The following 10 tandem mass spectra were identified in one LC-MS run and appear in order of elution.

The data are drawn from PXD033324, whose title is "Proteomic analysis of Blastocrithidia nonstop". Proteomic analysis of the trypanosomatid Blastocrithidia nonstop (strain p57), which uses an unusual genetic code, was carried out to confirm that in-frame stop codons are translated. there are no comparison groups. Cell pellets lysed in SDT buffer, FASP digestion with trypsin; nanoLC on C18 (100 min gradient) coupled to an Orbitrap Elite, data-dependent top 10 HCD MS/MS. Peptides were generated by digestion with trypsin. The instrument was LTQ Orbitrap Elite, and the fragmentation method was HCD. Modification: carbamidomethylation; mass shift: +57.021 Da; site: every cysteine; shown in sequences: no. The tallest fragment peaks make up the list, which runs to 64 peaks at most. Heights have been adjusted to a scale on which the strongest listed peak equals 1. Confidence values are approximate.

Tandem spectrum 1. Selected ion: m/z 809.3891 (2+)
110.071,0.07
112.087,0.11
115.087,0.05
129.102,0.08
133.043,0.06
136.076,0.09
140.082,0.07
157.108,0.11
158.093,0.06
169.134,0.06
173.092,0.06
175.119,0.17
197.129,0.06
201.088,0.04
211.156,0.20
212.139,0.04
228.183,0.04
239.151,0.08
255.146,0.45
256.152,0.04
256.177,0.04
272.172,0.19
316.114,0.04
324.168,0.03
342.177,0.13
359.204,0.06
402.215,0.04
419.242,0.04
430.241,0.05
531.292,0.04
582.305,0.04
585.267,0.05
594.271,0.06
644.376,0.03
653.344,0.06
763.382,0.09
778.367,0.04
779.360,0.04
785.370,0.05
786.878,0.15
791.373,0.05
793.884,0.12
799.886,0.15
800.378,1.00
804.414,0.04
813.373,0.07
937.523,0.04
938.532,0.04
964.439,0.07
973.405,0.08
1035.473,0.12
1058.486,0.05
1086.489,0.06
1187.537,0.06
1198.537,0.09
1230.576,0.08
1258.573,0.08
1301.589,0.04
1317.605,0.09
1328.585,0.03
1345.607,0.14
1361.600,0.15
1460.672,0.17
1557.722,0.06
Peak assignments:
m/z 112.09: imm R-NH3
m/z 133.04: imm C(cam)
m/z 136.08: imm Y
m/z 157.11: y1-H2O
m/z 158.09: y1-NH3
m/z 173.09: internal TA
m/z 175.12: y1
m/z 228.18: a2
m/z 239.15: b2-NH3
m/z 255.15: y2-NH3
m/z 256.18: b2
m/z 272.17: y2
m/z 342.18: y3-NH3
m/z 359.20: y3
m/z 402.22: b3-NH3
m/z 419.24: b3
m/z 430.24: y4
m/z 531.29: y5
m/z 582.31: b4
m/z 585.27: b9-H2O^2
m/z 594.27: b9^2
m/z 644.38: y6
m/z 653.34: b5
m/z 799.89: prec-H2O^2
m/z 800.38: prec-NH3^2
m/z 813.37: b6
m/z 964.44: y8
m/z 973.41: b7
m/z 1035.47: y9
m/z 1058.49: a8
m/z 1086.49: b8
m/z 1187.54: b9
m/z 1198.54: y10
m/z 1230.58: a10
m/z 1258.57: b10
m/z 1317.61: a11
m/z 1328.59: b11-NH3
m/z 1345.61: b11
m/z 1361.60: y11
m/z 1460.67: y12
Best candidate: RVYYACCLTASPR at M+1
Certainty: confident
Alternative assignments: nothing close
Theoretical neutral mass: 1615.7599 Da
Backbone bonds with an ion: 12 of 12
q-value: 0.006
Residues whose order the peaks leave open: none

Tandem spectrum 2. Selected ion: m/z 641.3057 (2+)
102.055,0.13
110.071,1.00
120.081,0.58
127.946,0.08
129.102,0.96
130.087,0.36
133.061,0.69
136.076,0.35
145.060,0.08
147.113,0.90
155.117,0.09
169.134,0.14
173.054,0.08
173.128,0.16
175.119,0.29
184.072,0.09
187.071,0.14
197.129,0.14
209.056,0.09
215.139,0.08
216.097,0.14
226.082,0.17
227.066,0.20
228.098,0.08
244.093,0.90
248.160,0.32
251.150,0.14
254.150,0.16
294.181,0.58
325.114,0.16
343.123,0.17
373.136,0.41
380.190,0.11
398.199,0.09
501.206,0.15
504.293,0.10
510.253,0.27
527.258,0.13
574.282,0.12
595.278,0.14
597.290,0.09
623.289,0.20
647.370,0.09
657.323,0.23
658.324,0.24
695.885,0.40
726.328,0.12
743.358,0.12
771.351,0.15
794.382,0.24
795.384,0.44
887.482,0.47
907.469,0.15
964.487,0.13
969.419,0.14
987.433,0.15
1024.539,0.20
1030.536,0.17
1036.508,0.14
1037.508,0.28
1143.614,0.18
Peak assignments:
m/z 102.06: imm E
m/z 110.07: imm H
m/z 120.08: imm F
m/z 129.10: y1-H2O
m/z 130.09: y1-NH3
m/z 147.11: y1
m/z 216.10: a2
m/z 226.08: b2-H2O
m/z 227.07: b2-NH3
m/z 244.09: b2
m/z 251.15: internal LH
m/z 294.18: y2
m/z 373.14: b3
m/z 501.21: internal HFSE
m/z 510.25: y4
m/z 527.26: internal ELHF
m/z 657.32: y5
m/z 658.32: y5 iso1
m/z 794.38: y6
m/z 795.38: y6 iso1
m/z 907.47: y7
m/z 1036.51: y8
m/z 1037.51: y8 iso1
Best candidate: DQELHFSEFK at M+2
Certainty: confident
Alternative assignments: nothing close
Theoretical neutral mass: 1278.5881 Da
Backbone bonds with an ion: 7 of 9
Residues whose order the peaks leave open: D1-Q2, S7-E8

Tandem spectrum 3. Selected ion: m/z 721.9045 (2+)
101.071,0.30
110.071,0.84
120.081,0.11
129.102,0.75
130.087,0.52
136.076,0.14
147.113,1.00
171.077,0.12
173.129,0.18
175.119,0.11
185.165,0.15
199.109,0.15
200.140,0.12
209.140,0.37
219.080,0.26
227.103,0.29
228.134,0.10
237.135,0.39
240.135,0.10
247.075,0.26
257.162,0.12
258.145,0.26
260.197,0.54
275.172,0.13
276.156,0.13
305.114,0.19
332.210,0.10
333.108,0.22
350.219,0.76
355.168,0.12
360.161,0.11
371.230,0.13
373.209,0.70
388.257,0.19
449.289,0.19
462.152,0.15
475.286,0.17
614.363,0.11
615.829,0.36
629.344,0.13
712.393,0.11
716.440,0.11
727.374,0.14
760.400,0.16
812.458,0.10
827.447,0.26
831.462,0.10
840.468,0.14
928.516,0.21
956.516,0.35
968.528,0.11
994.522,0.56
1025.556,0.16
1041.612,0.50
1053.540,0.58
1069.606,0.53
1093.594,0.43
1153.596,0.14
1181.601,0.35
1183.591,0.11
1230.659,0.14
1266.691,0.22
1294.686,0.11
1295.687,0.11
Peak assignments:
m/z 101.07: imm Q
m/z 129.10: y1-H2O
m/z 130.09: y1-NH3
m/z 147.11: y1
m/z 219.08: a2
m/z 247.08: b2
m/z 260.20: y2
m/z 360.16: b3
m/z 371.23: y3-NH3
m/z 388.26: y3
m/z 629.34: b5
m/z 712.39: prec-NH3^2
m/z 812.46: y7
m/z 827.45: b7
m/z 1053.54: b9
m/z 1181.60: b10
m/z 1266.69: a11
m/z 1294.69: b11
m/z 1295.69: b11 iso1
Best candidate: DMLIRPTPEQLK at M+2
Certainty: confident
Alternative assignments: nothing close
Theoretical neutral mass: 1439.7806 Da
Backbone bonds with an ion: 7 of 11
Residues whose order the peaks leave open: D1-M2, I4-R5, P6-T7, P8-E9

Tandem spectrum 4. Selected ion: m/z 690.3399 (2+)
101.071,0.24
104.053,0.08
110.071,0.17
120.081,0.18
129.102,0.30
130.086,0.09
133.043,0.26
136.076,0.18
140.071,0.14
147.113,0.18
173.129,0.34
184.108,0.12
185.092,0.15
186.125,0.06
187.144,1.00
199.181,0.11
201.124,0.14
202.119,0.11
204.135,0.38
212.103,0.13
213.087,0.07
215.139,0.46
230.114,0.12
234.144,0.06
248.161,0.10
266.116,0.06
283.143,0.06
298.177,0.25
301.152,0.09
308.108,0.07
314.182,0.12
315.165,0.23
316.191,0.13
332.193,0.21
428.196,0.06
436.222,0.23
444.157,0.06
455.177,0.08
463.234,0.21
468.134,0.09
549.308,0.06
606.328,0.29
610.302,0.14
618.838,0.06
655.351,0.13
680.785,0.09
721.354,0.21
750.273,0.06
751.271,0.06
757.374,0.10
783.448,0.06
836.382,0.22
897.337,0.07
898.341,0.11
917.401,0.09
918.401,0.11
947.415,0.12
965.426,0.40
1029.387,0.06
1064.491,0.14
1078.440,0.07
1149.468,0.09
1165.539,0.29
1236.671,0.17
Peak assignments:
m/z 104.05: imm M
m/z 129.10: y1-H2O
m/z 130.09: y1-NH3
m/z 147.11: y1
m/z 173.13: internal TV-CO
m/z 187.14: a2
m/z 201.12: internal TV
m/z 215.14: b2
m/z 248.16: y2
m/z 298.18: b3-H2O
m/z 316.19: b3
m/z 436.22: y4
m/z 549.31: y5
m/z 606.33: y6
m/z 721.35: y7
m/z 836.38: y8
m/z 947.42: y9-H2O
m/z 965.43: y9
m/z 1064.49: y10
m/z 1165.54: y11
Best candidate: TLTVEDN(deam)GIGMTK
Certainty: confident
Alternative assignments: nothing close
Theoretical neutral mass: 1378.6650 Da
Backbone bonds with an ion: 10 of 12
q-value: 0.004
Residues whose order the peaks leave open: T1-L2, G10-M11

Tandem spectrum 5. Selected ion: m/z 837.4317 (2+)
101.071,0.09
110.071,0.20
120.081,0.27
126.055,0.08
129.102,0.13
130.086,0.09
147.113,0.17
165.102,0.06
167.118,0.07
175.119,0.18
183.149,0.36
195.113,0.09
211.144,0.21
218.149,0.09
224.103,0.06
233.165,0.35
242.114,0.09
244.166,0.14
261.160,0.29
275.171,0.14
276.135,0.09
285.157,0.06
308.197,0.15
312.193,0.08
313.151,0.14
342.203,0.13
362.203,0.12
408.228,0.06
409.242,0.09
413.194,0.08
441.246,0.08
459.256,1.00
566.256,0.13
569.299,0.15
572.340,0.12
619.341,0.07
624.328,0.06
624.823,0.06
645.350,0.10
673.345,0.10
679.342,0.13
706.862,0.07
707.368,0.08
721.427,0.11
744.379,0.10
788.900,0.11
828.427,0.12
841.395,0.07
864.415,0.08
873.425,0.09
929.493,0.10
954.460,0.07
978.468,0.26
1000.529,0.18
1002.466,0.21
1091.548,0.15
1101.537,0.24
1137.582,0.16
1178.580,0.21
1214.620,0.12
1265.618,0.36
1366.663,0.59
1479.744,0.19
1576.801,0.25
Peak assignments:
m/z 101.07: imm Q
m/z 110.07: imm H
m/z 120.08: imm F
m/z 129.10: y1-H2O
m/z 130.09: y1-NH3
m/z 147.11: y1
m/z 183.15: internal IP-CO
m/z 211.14: internal IP
m/z 218.15: y2
m/z 224.10: internal PSG-H2O
m/z 233.17: a2
m/z 242.11: internal PSG
m/z 261.16: b2
m/z 275.17: y3
m/z 276.14: internal FQ
m/z 313.15: internal PSGA
m/z 342.20: internal EVI
m/z 362.20: y4
m/z 408.23: b3
m/z 413.19: internal FQH
m/z 441.25: y5-H2O
m/z 459.26: y5
m/z 569.30: y11^2
m/z 572.34: y6
m/z 624.33: y12-H2O^2
m/z 645.35: a5
m/z 673.35: b5
m/z 706.86: y13^2
m/z 707.37: y13^2 iso1
m/z 744.38: b6
m/z 828.43: prec-NH3^2
m/z 873.43: b7
m/z 929.49: y9
m/z 1000.53: y10
m/z 1002.47: b8
m/z 1101.54: b9
m/z 1137.58: y11
m/z 1214.62: b10
Best candidate: FIFQHAEEVIPSGAK at M+1
Certainty: probable
Alternative assignments: nothing close
Theoretical neutral mass: 1671.8621 Da
Backbone bonds with an ion: 13 of 14
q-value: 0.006
Residues whose order the peaks leave open: F1-I2

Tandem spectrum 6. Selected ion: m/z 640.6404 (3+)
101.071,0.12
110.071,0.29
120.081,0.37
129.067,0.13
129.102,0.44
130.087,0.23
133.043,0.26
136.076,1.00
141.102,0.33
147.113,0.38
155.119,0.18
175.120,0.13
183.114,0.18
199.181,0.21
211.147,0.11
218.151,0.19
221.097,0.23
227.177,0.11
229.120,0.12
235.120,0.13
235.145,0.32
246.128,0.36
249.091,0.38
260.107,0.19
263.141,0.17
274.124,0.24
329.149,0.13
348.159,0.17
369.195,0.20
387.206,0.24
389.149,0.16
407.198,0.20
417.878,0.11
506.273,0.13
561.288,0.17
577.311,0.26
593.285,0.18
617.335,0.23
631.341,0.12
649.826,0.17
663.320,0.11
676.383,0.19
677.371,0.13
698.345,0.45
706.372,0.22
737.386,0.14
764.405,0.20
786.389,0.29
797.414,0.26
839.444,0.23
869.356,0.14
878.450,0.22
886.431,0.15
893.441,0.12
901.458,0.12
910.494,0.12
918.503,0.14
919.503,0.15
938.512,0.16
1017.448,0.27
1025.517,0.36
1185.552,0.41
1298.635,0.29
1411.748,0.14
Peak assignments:
m/z 110.07: imm H
m/z 129.10: y1-H2O
m/z 130.09: y1-NH3
m/z 133.04: imm C(cam)
m/z 147.11: y1
m/z 218.15: y2
m/z 221.10: a2
m/z 249.09: b2
m/z 348.16: b3
m/z 387.21: internal CLL
m/z 389.15: internal LCD
m/z 561.29: y5
m/z 593.29: y10^2
m/z 649.83: y11^2
m/z 698.35: y6
m/z 706.37: y12^2
m/z 786.39: y13^2
m/z 797.41: y7
m/z 886.43: y15^2
m/z 910.49: y8
m/z 1025.52: y9
m/z 1185.55: y10
m/z 1298.64: y11
m/z 1411.75: y12
Best candidate: M(ox)TVCLLCDLVHEDVAK at M+1
Certainty: confident
Alternative assignments: nothing close
Theoretical neutral mass: 1917.8998 Da
Backbone bonds with an ion: 13 of 15
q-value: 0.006
Residues whose order the peaks leave open: E12-V14

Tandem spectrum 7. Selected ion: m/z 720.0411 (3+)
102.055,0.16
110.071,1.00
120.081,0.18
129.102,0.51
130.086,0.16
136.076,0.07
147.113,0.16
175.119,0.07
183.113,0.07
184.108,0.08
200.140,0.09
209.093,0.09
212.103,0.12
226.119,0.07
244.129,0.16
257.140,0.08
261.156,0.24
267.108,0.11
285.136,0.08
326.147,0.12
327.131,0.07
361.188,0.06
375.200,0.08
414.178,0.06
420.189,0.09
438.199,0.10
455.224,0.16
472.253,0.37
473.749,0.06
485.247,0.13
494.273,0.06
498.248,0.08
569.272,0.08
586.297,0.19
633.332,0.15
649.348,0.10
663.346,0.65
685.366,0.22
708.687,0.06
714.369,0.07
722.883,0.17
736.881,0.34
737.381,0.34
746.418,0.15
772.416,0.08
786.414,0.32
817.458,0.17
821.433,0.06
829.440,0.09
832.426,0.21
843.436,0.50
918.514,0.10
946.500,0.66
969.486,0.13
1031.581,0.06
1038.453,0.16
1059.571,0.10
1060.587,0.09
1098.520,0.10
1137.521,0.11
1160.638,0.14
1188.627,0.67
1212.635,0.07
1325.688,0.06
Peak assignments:
m/z 102.06: imm E
m/z 110.07: imm H
m/z 120.08: b2-NH3^2
m/z 129.10: y1-H2O
m/z 130.09: y1-NH3
m/z 147.11: y1
m/z 184.11: b3-H2O^2
m/z 212.10: internal NP
m/z 244.13: y2-NH3
m/z 261.16: y2
m/z 267.11: internal EH
m/z 285.14: y5-NH3^2
m/z 326.15: internal NPN
m/z 361.19: internal FVN
m/z 375.20: y3
m/z 414.18: internal EHF
m/z 455.22: y4-NH3
m/z 472.25: y4
m/z 473.75: b8^2
m/z 485.25: y8^2
m/z 498.25: internal HFVN
m/z 569.27: y5-NH3
m/z 586.30: y5
m/z 633.33: b5
m/z 663.35: b11^2
m/z 685.37: y6
m/z 736.88: b12^2
m/z 737.38: b12^2 iso1
m/z 746.42: b6
m/z 786.41: b13^2
m/z 817.46: b7
m/z 832.43: y7
m/z 843.44: b14^2
m/z 946.50: b8
m/z 969.49: y8
m/z 1059.57: b9
m/z 1098.52: y9
m/z 1160.64: a10
m/z 1188.63: b10
m/z 1325.69: b11
Best candidate: VREFTLAEIEHFVNPNNK at M+1
Certainty: confident
Alternative assignments: nothing close
Theoretical neutral mass: 2156.1015 Da
Backbone bonds with an ion: 13 of 17
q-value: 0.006
Residues whose order the peaks leave open: V1-T5

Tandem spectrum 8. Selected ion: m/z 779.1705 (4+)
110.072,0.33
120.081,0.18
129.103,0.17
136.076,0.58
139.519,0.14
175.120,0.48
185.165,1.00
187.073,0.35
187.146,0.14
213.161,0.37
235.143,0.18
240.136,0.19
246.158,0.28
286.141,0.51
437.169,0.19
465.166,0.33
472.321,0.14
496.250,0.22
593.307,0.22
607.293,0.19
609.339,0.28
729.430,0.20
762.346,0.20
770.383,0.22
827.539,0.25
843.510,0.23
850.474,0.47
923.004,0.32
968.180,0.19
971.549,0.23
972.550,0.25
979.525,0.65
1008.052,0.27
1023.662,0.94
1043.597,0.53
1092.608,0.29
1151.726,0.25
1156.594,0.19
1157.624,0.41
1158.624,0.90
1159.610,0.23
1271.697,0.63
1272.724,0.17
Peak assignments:
m/z 110.07: imm H
m/z 136.08: imm Y
m/z 175.12: y1
m/z 185.17: a2
m/z 213.16: b2
m/z 472.32: y4
m/z 827.54: y7
m/z 923.00: y17^2
m/z 979.53: y18^2
m/z 1008.05: y19^2
m/z 1023.66: y9
m/z 1151.73: y10
m/z 1156.59: b11
Best candidate: VIYVATHDSIGLGEDGPTHQPVELLALLR
Certainty: probable
Alternative assignments: nothing close
Theoretical neutral mass: 3112.6557 Da
Backbone bonds with an ion: 9 of 28
Residues whose order the peaks leave open: V1-I2, Y3-I10, G13-H19, P21-V22, E23-L25, A26-L28

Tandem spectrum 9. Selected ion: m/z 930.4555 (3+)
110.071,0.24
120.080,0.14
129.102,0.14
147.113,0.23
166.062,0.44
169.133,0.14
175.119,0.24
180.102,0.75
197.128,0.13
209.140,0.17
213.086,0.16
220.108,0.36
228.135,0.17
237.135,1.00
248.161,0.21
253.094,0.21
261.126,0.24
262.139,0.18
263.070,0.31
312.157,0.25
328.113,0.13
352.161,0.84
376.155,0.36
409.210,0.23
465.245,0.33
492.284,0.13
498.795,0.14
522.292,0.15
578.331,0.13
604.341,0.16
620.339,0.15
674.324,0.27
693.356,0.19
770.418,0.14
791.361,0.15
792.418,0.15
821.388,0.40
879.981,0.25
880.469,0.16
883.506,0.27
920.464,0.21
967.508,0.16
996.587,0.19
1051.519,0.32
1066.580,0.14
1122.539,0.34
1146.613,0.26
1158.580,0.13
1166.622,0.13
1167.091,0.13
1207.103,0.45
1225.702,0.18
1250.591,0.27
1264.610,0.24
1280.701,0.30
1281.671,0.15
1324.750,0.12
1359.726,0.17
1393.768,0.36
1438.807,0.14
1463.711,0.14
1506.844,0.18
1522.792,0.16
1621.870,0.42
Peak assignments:
m/z 110.07: imm H
m/z 129.10: y1-H2O
m/z 147.11: y1
m/z 197.13: b2-CH4SO
m/z 248.16: y2
m/z 261.13: b2
m/z 312.16: b3-CH4SO
m/z 328.11: internal DPD
m/z 352.16: internal VDH
m/z 376.16: b3
m/z 409.21: b4-CH4SO
m/z 492.28: y4
m/z 620.34: y5
m/z 1051.52: y18^2
m/z 1146.61: y10
m/z 1158.58: y20^2
m/z 1207.10: y21^2
m/z 1264.61: y22^2
m/z 1359.73: y12
m/z 1522.79: y13
Best candidate: IM(ox)DPDVIDVDHYNVAQDIVQMLTK at M+1
Certainty: probable
Alternative assignments: nothing close
Theoretical neutral mass: 2787.3459 Da
Backbone bonds with an ion: 11 of 23
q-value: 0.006
Residues whose order the peaks leave open: I1-M2, D5-V6, I7-H11, N13-V14, A15-V19, M21-L22

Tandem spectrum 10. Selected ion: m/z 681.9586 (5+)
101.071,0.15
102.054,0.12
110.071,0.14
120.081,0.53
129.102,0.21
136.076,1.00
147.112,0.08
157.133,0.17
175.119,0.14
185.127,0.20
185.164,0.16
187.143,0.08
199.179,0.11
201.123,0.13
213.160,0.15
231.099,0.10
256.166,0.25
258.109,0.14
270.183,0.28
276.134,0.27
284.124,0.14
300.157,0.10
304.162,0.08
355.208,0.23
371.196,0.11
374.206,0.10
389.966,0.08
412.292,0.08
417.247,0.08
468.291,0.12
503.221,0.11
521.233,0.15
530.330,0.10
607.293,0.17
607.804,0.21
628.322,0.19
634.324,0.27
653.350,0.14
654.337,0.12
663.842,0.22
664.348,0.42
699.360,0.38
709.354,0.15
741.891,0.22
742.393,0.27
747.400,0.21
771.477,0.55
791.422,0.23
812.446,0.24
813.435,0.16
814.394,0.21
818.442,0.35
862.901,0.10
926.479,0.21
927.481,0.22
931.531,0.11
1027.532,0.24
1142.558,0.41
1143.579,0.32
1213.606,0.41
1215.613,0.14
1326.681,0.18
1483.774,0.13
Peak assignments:
m/z 101.07: imm Q
m/z 102.05: imm E
m/z 110.07: imm H
m/z 120.08: imm F
m/z 129.10: y1-H2O
m/z 136.08: imm Y
m/z 147.11: y1
m/z 157.13: internal AI-CO
m/z 185.13: internal AI
m/z 185.16: internal VL-CO
m/z 201.12: y2-NH3
m/z 213.16: internal VL
m/z 231.10: internal TE
m/z 256.17: internal VVG
m/z 258.11: internal QE
m/z 270.18: internal GVL
m/z 276.13: b2
m/z 300.16: internal LAD
m/z 355.21: y3
m/z 468.29: y4
m/z 503.22: b5-H2O
m/z 521.23: b5
m/z 628.32: y5
m/z 634.32: b6
m/z 663.84: y12^2
m/z 664.35: y12^2 iso1
m/z 699.36: y6
m/z 741.89: y14^2
m/z 742.39: y14^2 iso1
m/z 747.40: b7
m/z 791.42: y15^2
m/z 812.45: y7
m/z 818.44: b8
m/z 926.48: y8
m/z 927.48: y8 iso1
m/z 931.53: b9
m/z 1027.53: y9
m/z 1142.56: y10
m/z 1213.61: y11
m/z 1326.68: y12
Best candidate: FQSSAILAIQEATEAYVVGVLADTNLACIHAK at M+2
Certainty: confident
Alternative assignments: nothing close
Theoretical neutral mass: 3402.7493 Da
Backbone bonds with an ion: 19 of 31
Residues whose order the peaks leave open: F1-Q2, S3-A5, Q10-V17, G19-V20, H30-A31